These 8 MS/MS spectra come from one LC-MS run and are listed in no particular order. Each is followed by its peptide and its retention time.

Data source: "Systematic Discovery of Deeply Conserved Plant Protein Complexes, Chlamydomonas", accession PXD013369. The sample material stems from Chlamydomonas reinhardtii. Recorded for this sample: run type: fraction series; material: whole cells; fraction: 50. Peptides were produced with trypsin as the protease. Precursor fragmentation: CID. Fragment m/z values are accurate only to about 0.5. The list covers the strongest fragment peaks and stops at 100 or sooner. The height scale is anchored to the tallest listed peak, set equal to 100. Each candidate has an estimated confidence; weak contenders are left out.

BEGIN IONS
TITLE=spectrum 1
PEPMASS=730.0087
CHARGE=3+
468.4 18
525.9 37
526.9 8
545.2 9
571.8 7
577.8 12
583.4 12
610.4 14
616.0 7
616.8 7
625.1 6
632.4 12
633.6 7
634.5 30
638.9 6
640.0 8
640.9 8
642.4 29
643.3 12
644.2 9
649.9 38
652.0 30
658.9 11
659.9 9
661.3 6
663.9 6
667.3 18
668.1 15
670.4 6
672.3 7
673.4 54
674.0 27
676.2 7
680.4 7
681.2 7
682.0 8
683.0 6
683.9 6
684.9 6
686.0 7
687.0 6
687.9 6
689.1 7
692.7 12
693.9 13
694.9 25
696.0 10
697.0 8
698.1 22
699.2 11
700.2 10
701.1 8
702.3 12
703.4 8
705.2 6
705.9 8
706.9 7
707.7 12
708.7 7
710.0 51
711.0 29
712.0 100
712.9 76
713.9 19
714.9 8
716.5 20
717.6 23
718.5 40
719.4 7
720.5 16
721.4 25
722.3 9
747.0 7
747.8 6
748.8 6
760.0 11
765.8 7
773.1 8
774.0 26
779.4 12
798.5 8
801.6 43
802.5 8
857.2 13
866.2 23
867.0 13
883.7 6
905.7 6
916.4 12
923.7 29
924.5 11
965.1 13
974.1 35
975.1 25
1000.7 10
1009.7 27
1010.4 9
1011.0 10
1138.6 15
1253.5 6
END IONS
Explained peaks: 468.4 = y10^2 | 525.9 = y11^2 | 545.2 = y7 | 583.4 = y12^2 | 642.4 = y8 | 643.3 = y8 iso1 | 649.9 = y19^3 | 652.0 = y13^2 | 673.4 = y20^3 | 716.5 = y14^2 | 773.1 = y15^2 | 774.0 = b14^2 | 779.4 = y9 | 801.6 = y16^2 | 866.2 = y17^2 | 923.7 = y18^2 | 974.1 = y19^2 | 1009.7 = y20^2 | 1138.6 = b11 | 1253.5 = b12
Likeliest peptide: GLATDEGLEHDDRHPAAGGGGR (99%)
tR = 17.1 min

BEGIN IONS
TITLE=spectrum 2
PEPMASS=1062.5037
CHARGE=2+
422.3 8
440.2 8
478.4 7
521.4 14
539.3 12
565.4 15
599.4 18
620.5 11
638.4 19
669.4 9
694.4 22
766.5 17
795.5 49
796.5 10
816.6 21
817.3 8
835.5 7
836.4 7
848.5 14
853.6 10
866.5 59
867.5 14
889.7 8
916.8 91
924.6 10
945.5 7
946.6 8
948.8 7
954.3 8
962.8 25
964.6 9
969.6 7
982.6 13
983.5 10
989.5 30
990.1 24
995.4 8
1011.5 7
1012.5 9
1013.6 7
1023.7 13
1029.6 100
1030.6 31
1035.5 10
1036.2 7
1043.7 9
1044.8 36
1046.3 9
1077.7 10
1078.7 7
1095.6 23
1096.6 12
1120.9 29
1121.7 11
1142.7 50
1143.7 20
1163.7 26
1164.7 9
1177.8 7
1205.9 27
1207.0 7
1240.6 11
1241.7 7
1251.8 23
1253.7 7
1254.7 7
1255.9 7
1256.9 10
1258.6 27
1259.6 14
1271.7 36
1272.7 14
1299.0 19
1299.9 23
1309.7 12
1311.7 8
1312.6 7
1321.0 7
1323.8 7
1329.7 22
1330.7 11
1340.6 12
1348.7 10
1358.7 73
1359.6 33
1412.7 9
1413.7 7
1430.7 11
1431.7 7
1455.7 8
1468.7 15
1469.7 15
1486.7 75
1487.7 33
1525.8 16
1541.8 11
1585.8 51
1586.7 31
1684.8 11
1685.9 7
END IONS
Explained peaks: 422.3 = b3-H2O | 440.2 = b3 | 478.4 = y4 | 521.4 = b4-H2O | 539.3 = b4 | 565.4 = y5 | 620.5 = b5-H2O | 638.4 = b5 | 694.4 = y6 | 766.5 = b6 | 795.5 = y7 | 796.5 = y7 iso1 | 835.5 = b7-H2O | 836.4 = b7-NH3 | 853.6 = b7 | 866.5 = y8 | 867.5 = y8 iso1 | 924.6 = y16^2 | 964.6 = b8-H2O | 982.6 = b8 | 983.5 = b8 iso1 | 1011.5 = y9-H2O | 1029.6 = y9 | 1030.6 = y9 iso1 | 1077.7 = b9-H2O | 1078.7 = b9-H2O iso1 | 1095.6 = b9 | 1096.6 = b9 iso1 | 1142.7 = y10 | 1143.7 = y10 iso1 | 1240.6 = b10-H2O | 1253.7 = y11-H2O | 1258.6 = b10 | 1259.6 = b10 iso1 | 1271.7 = y11 | 1272.7 = y11 iso1 | 1311.7 = b11-H2O | 1329.7 = b11 | 1330.7 = b11 iso1 | 1358.7 = y12 | 1359.6 = y12 iso1 | 1412.7 = b12-H2O | 1430.7 = b12 | 1431.7 = b12 iso1 | 1468.7 = y13-H2O | 1469.7 = y13-H2O iso1 | 1486.7 = y13 | 1487.7 = y13 iso1 | 1541.8 = b13-H2O | 1585.8 = y14 | 1586.7 = y14 iso1 | 1684.8 = y15 | 1685.9 = y15 iso1
Likeliest peptide: EFYVVQSEIYATESTETK (99%)
tR = 50.2 min

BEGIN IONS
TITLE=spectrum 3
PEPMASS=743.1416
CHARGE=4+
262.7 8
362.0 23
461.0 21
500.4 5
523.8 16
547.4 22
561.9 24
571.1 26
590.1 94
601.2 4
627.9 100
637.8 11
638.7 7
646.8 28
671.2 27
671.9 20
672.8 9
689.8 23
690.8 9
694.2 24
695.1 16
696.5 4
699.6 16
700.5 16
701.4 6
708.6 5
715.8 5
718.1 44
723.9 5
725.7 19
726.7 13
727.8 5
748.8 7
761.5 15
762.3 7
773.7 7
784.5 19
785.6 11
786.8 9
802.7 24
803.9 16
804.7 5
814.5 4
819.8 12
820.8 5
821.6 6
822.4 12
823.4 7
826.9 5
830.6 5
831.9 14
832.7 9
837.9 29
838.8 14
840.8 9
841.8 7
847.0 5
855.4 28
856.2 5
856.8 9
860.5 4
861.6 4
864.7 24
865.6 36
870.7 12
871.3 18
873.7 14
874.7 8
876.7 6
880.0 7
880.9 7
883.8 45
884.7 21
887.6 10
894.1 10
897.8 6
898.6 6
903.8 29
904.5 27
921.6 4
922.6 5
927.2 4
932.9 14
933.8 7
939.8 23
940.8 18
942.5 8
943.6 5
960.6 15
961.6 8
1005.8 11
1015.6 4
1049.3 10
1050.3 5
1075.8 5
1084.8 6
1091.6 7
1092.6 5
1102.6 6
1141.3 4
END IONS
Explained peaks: 873.7 = y8 | 874.7 = y8 iso1 | 883.8 = b19^2 | 942.5 = y9-H2O | 960.6 = y9 | 961.6 = y9 iso1 | 1005.8 = b21^2 | 1049.3 = b22^2 | 1091.6 = y10 | 1092.6 = y10 iso1
Likeliest peptide: GGHAAMPHLNVDPVVAAAGLMSALQTVVSR (99%)
tR = 59.9 min

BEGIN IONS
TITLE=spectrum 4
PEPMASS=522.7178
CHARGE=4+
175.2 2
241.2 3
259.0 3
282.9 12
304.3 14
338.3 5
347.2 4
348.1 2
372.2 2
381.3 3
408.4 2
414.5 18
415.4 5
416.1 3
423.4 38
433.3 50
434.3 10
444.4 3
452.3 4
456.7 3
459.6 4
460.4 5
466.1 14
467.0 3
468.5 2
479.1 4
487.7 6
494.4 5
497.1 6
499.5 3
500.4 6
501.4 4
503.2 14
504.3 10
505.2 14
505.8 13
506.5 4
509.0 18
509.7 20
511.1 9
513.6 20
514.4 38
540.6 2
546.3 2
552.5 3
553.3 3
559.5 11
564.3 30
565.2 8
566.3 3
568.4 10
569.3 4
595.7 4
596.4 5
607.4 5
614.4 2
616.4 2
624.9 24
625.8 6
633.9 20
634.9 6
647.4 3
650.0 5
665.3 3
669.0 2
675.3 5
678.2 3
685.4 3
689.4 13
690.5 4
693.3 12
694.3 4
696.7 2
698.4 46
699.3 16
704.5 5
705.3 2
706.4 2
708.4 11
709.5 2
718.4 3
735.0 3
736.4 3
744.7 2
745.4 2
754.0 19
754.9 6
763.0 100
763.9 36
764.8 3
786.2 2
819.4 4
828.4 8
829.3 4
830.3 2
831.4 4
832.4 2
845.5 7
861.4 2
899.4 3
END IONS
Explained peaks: 175.2 = y1 | 282.9 = y4^2 | 304.3 = y2 | 433.3 = y3 | 434.3 = y3 iso1 | 466.1 = b11^3 | 503.2 = b4 | 509.0 = b12^3 | 546.3 = y4-H2O | 559.5 = b9-H2O^2 | 564.3 = y4 | 565.2 = y4 iso1 | 568.4 = b9^2 | 624.9 = b10-H2O^2 | 633.9 = b10^2 | 675.3 = y5-H2O | 689.4 = b11-H2O^2 | 693.3 = y5 | 694.3 = y5 iso1 | 698.4 = b11^2 | 754.0 = b12-H2O^2 | 763.0 = b12^2 | 828.4 = b13^2
Likeliest peptide: ELMEHHQTEMEEMEER (99%)
tR = 26.6 min

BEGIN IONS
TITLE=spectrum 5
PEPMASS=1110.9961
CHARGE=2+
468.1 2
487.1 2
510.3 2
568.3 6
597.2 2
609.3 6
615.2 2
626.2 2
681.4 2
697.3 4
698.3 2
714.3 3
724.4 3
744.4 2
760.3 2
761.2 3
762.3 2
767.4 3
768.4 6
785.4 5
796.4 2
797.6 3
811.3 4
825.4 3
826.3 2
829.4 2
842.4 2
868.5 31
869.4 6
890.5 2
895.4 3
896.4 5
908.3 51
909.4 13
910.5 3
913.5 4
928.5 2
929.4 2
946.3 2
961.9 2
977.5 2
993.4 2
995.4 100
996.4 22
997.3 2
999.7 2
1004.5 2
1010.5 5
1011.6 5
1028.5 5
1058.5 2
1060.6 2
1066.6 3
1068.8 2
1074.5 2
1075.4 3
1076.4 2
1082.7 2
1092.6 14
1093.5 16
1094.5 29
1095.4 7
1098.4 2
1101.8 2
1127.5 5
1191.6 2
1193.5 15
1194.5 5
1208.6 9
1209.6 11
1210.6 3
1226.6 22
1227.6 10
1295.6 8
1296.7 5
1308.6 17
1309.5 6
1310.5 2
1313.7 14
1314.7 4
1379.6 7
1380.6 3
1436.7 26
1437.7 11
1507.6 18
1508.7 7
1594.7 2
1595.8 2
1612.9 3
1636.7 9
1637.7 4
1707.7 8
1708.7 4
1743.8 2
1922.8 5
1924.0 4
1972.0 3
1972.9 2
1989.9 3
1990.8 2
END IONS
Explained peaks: 568.3 = b6-NH3 | 609.3 = y5 | 697.3 = b7-NH3 | 698.3 = b7-NH3 iso1 | 714.3 = b7 | 724.4 = y6 | 767.4 = b8-H2O | 768.4 = b8-NH3 | 785.4 = b8 | 811.3 = y7 | 825.4 = b9-NH3 | 895.4 = b10-H2O | 896.4 = b10-NH3 | 908.3 = y8 | 909.4 = y8 iso1 | 913.5 = b10 | 961.9 = y19^2 | 995.4 = y9 | 996.4 = y9 iso1 | 1010.5 = b11-H2O | 1028.5 = b11 | 1094.5 = y10 | 1095.4 = y10 iso1 | 1127.5 = b12 | 1193.5 = y11 | 1194.5 = y11 iso1 | 1208.6 = b13-H2O | 1209.6 = b13-NH3 | 1210.6 = b13-NH3 iso1 | 1226.6 = b13 | 1227.6 = b13 iso1 | 1295.6 = b14-H2O | 1308.6 = y12 | 1309.5 = y12 iso1 | 1313.7 = b14 | 1314.7 = b14 iso1 | 1379.6 = y13 | 1380.6 = y13 iso1 | 1436.7 = y14 | 1437.7 = y14 iso1 | 1507.6 = y15 | 1508.7 = y15 iso1 | 1594.7 = b17-H2O | 1612.9 = b17 | 1636.7 = y16 | 1637.7 = y16 iso1 | 1707.7 = y17 | 1708.7 = y17 iso1 | 1743.8 = b18 | 1922.8 = y19 | 1924.0 = y19 iso1 | 1972.0 = b20-H2O | 1989.9 = b20 | 1990.8 = b20 iso1
Likeliest peptide: QAVSQAEAGADVVSPSDMMDGR (99%)
tR = 44.6 min

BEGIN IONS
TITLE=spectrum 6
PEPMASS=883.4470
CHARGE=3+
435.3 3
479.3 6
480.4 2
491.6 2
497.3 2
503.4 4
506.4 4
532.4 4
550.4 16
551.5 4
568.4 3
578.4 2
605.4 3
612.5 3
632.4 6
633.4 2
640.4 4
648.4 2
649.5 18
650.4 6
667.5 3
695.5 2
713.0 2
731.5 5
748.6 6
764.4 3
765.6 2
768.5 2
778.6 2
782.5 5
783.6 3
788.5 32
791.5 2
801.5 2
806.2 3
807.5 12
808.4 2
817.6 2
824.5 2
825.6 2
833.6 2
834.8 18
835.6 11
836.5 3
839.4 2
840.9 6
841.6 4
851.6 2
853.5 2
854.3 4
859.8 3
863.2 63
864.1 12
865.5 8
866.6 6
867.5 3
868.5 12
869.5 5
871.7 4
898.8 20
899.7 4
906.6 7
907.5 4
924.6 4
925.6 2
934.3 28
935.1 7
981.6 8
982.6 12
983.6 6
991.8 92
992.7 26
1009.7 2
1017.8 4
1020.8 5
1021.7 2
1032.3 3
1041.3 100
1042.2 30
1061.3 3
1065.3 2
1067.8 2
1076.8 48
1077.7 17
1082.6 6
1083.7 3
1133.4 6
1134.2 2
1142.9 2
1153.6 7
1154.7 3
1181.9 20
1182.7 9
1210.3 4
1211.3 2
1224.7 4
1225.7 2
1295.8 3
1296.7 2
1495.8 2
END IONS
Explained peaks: 479.3 = b6-H2O | 480.4 = b6-H2O iso1 | 497.3 = b6 | 503.4 = y4 | 550.4 = b7-H2O | 551.5 = b7-H2O iso1 | 632.4 = y5 | 633.4 = y5 iso1 | 649.5 = b8-H2O | 650.4 = b8-H2O iso1 | 667.5 = b8 | 731.5 = y6 | 764.4 = b9-H2O | 782.5 = b9 | 783.6 = b9 iso1 | 788.5 = y24^3 | 807.5 = y25^3 | 834.8 = y16^2 or b20^2 | 853.5 = b10 | 863.2 = y17^2 | 868.5 = y7 | 869.5 = y7 iso1 | 898.8 = y18^2 | 906.6 = b11-H2O | 907.5 = b11-H2O iso1 | 924.6 = b11 | 925.6 = b11 iso1 | 934.3 = y19^2 | 982.6 = y20-H2O^2 | 991.8 = y20^2 | 1041.3 = y21^2 | 1076.8 = y22^2 | 1082.6 = y9 | 1083.7 = y9 iso1 | 1181.9 = y24^2 | 1210.3 = y25^2 | 1295.8 = y12 | 1296.7 = y12 iso1
Likeliest peptide: AGTGPLAVDAAGGDAEAAATLHVESQLR (99%)
tR = 49.3 min

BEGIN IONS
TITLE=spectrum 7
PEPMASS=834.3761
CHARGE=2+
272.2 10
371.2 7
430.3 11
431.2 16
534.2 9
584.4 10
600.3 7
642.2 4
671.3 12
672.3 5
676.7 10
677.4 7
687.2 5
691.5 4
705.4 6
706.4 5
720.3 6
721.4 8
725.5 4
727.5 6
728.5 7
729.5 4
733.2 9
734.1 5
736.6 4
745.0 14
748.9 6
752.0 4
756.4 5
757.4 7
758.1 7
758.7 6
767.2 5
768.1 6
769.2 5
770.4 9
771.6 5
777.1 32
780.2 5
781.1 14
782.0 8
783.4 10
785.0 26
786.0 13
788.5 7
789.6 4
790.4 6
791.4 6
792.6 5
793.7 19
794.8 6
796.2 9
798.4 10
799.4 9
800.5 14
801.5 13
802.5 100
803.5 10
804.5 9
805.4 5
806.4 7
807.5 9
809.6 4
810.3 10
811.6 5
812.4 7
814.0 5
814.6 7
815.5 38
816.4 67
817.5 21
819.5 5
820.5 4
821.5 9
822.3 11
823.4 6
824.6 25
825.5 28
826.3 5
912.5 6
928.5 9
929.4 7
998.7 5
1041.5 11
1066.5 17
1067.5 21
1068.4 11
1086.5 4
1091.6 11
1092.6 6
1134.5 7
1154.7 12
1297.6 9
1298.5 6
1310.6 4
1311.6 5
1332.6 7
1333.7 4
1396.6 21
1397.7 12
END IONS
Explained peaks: 272.2 = y2 | 371.2 = y3 | 430.3 = b4 | 671.3 = y5 | 672.3 = y5 iso1 | 777.1 = y12^2 | 783.4 = y6-NH3 | 800.5 = y6 | 825.5 = prec-H2O^2 | 928.5 = y7 | 1091.6 = y8 | 1092.6 = y8 iso1 | 1134.5 = b9 | 1297.6 = b10 | 1298.5 = b10 iso1 | 1396.6 = b11 | 1397.7 = b11 iso1
Likeliest peptide: DSLNM[+15.9949]YQEHYVPR (99%)
tR = 32.5 min

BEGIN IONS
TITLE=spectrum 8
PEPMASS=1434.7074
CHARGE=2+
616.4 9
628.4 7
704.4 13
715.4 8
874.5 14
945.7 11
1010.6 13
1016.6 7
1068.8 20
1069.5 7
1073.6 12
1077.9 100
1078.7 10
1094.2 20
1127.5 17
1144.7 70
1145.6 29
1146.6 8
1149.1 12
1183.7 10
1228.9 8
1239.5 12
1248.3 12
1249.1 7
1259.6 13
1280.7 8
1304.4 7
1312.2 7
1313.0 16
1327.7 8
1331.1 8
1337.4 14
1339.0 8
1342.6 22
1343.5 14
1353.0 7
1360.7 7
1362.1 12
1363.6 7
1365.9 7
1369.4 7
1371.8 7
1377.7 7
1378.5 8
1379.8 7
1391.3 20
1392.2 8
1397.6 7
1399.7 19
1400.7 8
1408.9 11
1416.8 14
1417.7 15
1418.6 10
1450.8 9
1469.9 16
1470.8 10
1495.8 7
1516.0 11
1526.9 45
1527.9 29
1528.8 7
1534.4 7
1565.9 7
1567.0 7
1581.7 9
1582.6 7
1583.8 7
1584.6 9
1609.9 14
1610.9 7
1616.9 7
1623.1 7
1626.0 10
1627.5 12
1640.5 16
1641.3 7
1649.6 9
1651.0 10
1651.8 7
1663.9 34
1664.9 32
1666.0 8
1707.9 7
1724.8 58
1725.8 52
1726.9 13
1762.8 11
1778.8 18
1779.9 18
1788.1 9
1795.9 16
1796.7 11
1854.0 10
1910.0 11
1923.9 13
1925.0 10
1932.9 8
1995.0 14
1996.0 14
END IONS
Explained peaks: 616.4 = b5 | 704.4 = y6 | 715.4 = b6 | 874.5 = y8 | 945.7 = y9 | 1016.6 = y10 | 1073.6 = y11 | 1077.9 = y21^2 | 1144.7 = y12 | 1145.6 = y12 iso1 | 1183.7 = y23^2 | 1248.3 = y24^2 | 1259.6 = y13 | 1342.6 = b11 | 1343.5 = b11 iso1 | 1399.7 = b12 | 1400.7 = b12 iso1 | 1469.9 = y15 | 1470.8 = y15 iso1 | 1526.9 = y16 | 1527.9 = y16 iso1 | 1609.9 = b14 | 1610.9 = b14 iso1 | 1663.9 = y17 | 1664.9 = y17 iso1 | 1724.8 = b15 | 1725.8 = b15 iso1 | 1778.8 = y18 | 1779.9 = y18 iso1 | 1795.9 = b16 | 1910.0 = y19 | 1923.9 = b18 | 1925.0 = b18 iso1 | 1995.0 = b19 | 1996.0 = b19 iso1
Likeliest peptide: LMEELVPFMDHGPLDAGAAGIAQINMK (99%)
tR = 57.2 min